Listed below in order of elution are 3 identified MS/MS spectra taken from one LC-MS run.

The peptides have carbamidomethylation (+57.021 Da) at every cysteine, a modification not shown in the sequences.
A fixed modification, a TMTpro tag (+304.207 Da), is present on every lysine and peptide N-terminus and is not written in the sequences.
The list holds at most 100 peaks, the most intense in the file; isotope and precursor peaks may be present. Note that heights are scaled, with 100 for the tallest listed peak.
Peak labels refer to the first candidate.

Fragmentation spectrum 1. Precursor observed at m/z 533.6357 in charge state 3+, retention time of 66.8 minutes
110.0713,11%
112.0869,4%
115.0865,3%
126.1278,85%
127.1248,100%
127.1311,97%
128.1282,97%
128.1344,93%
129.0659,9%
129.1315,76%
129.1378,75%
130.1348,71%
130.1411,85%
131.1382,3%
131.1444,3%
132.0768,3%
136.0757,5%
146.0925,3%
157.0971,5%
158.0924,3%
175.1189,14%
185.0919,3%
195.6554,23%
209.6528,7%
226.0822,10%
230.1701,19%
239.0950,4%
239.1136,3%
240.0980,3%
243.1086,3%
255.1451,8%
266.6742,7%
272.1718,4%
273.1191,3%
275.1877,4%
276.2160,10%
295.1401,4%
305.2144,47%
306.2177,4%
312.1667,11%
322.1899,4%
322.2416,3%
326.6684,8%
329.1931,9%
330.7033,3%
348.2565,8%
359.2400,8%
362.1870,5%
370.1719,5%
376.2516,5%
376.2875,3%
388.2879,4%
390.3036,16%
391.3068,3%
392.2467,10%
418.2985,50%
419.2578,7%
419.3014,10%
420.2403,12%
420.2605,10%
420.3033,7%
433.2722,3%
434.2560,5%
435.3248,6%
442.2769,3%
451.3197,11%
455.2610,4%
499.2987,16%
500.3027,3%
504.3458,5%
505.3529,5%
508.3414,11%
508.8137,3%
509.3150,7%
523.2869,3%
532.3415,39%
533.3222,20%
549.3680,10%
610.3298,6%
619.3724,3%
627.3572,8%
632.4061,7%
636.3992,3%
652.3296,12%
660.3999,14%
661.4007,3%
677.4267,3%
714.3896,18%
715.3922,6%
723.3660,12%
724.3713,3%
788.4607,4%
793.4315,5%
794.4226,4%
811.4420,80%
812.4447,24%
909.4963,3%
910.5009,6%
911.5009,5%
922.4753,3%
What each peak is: 175.1189 = y1 +R, 272.1718 = y2 +P, 329.1931 = y3 +G, 442.2769 = y4 +L, 499.2987 = y5 +G, 627.3572 = y6 +Q, 714.3896 = y7 +S, 811.4420 = y8 +P, 418.2985 = b1 +L, 660.3999 = b3 +NQ, 788.4607 = b4 +Q, 158.0924 = y1-NH3, 255.1451 = y2-NH3, 312.1667 = y3-NH3, 610.3298 = y6-NH3, 793.4315 = y8-H2O, 794.4226 = y8-NH3, 922.4753 = y9-NH3, 390.3036 = a1, 504.3458 = a2, 632.4061 = a3, 157.0971 = internal-PS-CO, 185.0919 = internal-PS, 243.1086 = internal-NQ, 273.1191 = internal-SQG, 370.1719 = internal-PSQG, 112.0869 = imm R-NH3, 305.2144 = cleaved tag, 126.1278 = reporter, 127.1248 = reporter, 127.1311 = reporter, 128.1282 = reporter, 128.1344 = reporter, 129.1315 = reporter, 129.1378 = reporter, 130.1348 = reporter, 130.1411 = reporter, 131.1382 = reporter, 131.1444 = reporter, 306.2177 = cleaved tag iso1, 391.3068 = a1 iso1, 419.3014 = b1 iso1, 500.3027 = y5 iso1, 661.4007 = b3 iso1, 715.3922 = y7 iso1, 812.4447 = y8 iso1
Best match: LNQQPSQGLGPR
Estimated probability: 99%
Molecular formula: C62[13C]7H116N20[15N]2O21 | Theoretical neutral mass: 1597.8861 Da | Precursor error: -0.5 ppm | Bonds covered: 10 of 11 | Protein: Guanine nucleotide-binding protein-like 1 (GNL1, P36915) | Species: Homo sapiens | Observed mass: 1597.885 Da | Order not shown by the fragments: N2-Q3

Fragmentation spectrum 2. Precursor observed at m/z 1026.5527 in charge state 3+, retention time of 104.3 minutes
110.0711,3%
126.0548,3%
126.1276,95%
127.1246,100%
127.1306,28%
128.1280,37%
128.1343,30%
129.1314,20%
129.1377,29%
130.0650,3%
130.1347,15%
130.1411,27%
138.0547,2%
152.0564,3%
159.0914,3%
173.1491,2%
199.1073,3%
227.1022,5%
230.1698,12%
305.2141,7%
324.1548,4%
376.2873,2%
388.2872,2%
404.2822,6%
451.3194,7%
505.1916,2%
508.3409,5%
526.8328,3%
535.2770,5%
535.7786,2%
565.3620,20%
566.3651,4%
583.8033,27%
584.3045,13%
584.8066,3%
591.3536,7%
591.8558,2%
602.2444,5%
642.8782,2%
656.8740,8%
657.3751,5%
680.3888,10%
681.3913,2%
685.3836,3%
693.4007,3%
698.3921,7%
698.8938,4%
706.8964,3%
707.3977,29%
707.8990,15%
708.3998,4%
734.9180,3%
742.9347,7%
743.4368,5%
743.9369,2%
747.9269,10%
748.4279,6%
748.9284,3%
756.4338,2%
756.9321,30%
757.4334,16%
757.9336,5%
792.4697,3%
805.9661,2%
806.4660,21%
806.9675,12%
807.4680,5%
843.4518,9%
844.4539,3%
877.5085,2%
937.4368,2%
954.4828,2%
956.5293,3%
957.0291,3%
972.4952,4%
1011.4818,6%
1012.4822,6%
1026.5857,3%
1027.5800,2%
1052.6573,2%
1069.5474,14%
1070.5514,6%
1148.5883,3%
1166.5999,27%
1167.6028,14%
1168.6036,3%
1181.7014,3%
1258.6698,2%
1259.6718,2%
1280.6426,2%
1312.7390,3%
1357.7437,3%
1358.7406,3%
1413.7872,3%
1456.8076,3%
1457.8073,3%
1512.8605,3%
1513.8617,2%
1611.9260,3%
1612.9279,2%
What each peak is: 451.3194 = y1 +K, 508.3409 = y2 +G, 565.3620 = y3 +G, 680.3888 = y4 +D, 843.4518 = y5 +Y, 972.4952 = y6 +E, 1069.5474 = y7 +P, 535.2770 = y7++, 1166.5999 = y8 +P, 583.8033 = y8++, 1280.6426 = y9 +N, 404.2822 = b1 +V, 1052.6573 = b4 +SKE, 526.8328 = b4++, 1181.7014 = b5 +E, 591.3536 = b5++, 1312.7390 = b6 +M, 656.8740 = b6++, 1413.7872 = b7 +T, 707.3977 = b7++, 1512.8605 = b8 +V, 756.9321 = b8++, 1611.9260 = b9 +V, 806.4660 = b9++, 956.5293 = b11++ +WN, 954.4828 = y6-H2O, 1148.5883 = y8-H2O, 698.3921 = b7-H2O++, 747.9269 = b8-H2O++, 376.2873 = a1, 199.1073 = internal-PE-CO, 227.1022 = internal-PE, 324.1548 = internal-PPE, 505.1916 = internal-PEYD, 602.2444 = internal-PPEYD, 159.0914 = imm W, 305.2141 = cleaved tag, 126.1276 = reporter, 127.1246 = reporter, 127.1306 = reporter, 128.1280 = reporter, 128.1343 = reporter, 129.1314 = reporter, 129.1377 = reporter, 130.1347 = reporter, 130.1411 = reporter, 535.7786 = y7++ iso1, 566.3651 = y3 iso1, 584.3045 = y8++ iso1, 584.8066 = y8++ iso2, 591.8558 = b5++ iso1, 657.3751 = b6++ iso1, 681.3913 = y4 iso1, 698.8938 = b7-H2O++ iso1, 707.8990 = b7++ iso1, 708.3998 = b7++ iso2, 748.4279 = b8-H2O++ iso1, 748.9284 = b8-H2O++ iso2, 757.4334 = b8++ iso1, 757.9336 = b8++ iso2, 806.9675 = b9++ iso1, 807.4680 = b9++ iso2, 844.4539 = y5 iso1, 957.0291 = b11++ iso1, 1070.5514 = y7 iso1, 1167.6028 = y8 iso1, 1168.6036 = y8 iso2, 1513.8617 = b8 iso1, 1612.9279 = b9 iso1
Best match: VSKEEMTVVWNPPEYDGGK
Estimated probability: 99%
Molecular formula: C120[13C]21H220N26[15N]6O41S | Theoretical neutral mass: 3076.6361 Da | Precursor error: +0.1 ppm | Bonds covered: 16 of 18 | Protein: Titin (TTN, Q8WZ42) | Species: Homo sapiens | Observed mass: 3076.636 Da | Order not shown by the fragments: S2-E4

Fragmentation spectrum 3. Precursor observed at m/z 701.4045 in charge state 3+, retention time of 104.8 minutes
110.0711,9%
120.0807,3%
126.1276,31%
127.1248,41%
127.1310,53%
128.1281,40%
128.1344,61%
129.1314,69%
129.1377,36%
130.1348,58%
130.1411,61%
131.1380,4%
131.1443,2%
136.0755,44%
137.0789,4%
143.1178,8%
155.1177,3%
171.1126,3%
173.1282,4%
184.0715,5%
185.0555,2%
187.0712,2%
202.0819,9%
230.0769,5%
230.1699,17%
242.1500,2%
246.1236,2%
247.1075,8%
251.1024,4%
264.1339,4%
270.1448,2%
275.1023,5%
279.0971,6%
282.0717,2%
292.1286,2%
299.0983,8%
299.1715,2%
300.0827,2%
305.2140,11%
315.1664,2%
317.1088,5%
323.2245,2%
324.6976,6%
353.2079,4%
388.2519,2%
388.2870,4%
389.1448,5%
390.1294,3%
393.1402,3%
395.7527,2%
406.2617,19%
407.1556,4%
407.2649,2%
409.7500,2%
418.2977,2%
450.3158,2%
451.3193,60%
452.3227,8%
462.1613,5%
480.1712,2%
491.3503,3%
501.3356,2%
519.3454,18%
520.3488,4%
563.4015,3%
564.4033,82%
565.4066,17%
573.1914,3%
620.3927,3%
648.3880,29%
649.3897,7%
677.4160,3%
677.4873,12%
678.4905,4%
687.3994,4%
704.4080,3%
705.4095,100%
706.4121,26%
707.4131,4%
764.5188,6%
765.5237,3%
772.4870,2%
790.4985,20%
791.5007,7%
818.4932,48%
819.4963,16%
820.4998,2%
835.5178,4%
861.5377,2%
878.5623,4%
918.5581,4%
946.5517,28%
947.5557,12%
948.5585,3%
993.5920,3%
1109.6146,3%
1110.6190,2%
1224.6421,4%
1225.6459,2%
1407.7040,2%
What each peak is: 451.3193 = y1 +K, 564.4033 = y2 +L, 677.4873 = y3 +I, 764.5188 = y4 +S, 878.5623 = y5 +N, 993.5920 = y6 +D, 406.2617 = b1 +T, 519.3454 = b2 +L, 648.3880 = b3 +E, 705.4095 = b4 +G, 818.4932 = b5 +I, 946.5517 = b6 +Q, 1109.6146 = b7 +Y, 1224.6421 = b8 +D, 861.5377 = y5-NH3, 501.3356 = b2-H2O, 687.3994 = b4-H2O, 1407.7040 = b10-H2O, 491.3503 = a2, 620.3927 = a3, 677.4160 = a4, 790.4985 = a5, 918.5581 = a6, 143.1178 = internal-GI-CO, 171.1126 = internal-GI, 184.0715 = internal-NS-H2O, 187.0712 = internal-EG, 202.0819 = internal-NS, 230.0769 = internal-DN, 242.1500 = internal-IQ, 251.1024 = internal-YD-CO, 264.1339 = internal-QY-CO, 279.0971 = internal-YD, 292.1286 = internal-QY, 299.0983 = internal-DNS-H2O, 299.1715 = internal-GIQ, 315.1664 = internal-NSI, 317.1088 = internal-DNS, 393.1402 = internal-YDN, 407.1556 = internal-QYD, 480.1712 = internal-YDNS, 136.0755 = imm Y, 305.2140 = cleaved tag, 126.1276 = reporter, 127.1248 = reporter, 127.1310 = reporter, 128.1281 = reporter, 128.1344 = reporter, 129.1314 = reporter, 129.1377 = reporter, 130.1348 = reporter, 130.1411 = reporter, 131.1380 = reporter, 131.1443 = reporter, 137.0789 = imm Y iso1, 407.2649 = b1 iso1, 452.3227 = y1 iso1, 520.3488 = b2 iso1, 565.4066 = y2 iso1, 649.3897 = b3 iso1, 678.4905 = y3 iso1, 706.4121 = b4 iso1, 707.4131 = b4 iso2, 765.5237 = y4 iso1, 791.5007 = a5 iso1, 819.4963 = b5 iso1, 820.4998 = b5 iso2, 947.5557 = b6 iso1, 948.5585 = b6 iso2, 1110.6190 = b7 iso1, 1225.6459 = b8 iso1
Best match: TLEGIQYDNSILK
Estimated probability: 99%
Molecular formula: C82[13C]14H158N18[15N]4O29 | Theoretical neutral mass: 2101.1916 Da | Precursor error: +0.0 ppm | Bonds covered: 12 of 12 | Protein: Isoform 4 of Inhibitor of nuclear factor kappa-B kinase-interacting protein (IKBIP, Q70UQ0-4) | Species: Homo sapiens | Observed mass: 2101.192 Da | Order not shown by the fragments: none

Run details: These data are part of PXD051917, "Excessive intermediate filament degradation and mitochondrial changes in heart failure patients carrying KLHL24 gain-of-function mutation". In terms of species, the sample is from Homo sapiens. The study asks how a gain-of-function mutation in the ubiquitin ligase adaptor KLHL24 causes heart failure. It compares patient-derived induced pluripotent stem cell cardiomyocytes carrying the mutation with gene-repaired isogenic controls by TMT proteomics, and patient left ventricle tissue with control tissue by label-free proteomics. The proteins were cleaved with trypsin. Acquired on Orbitrap Exploris 480 with HCD.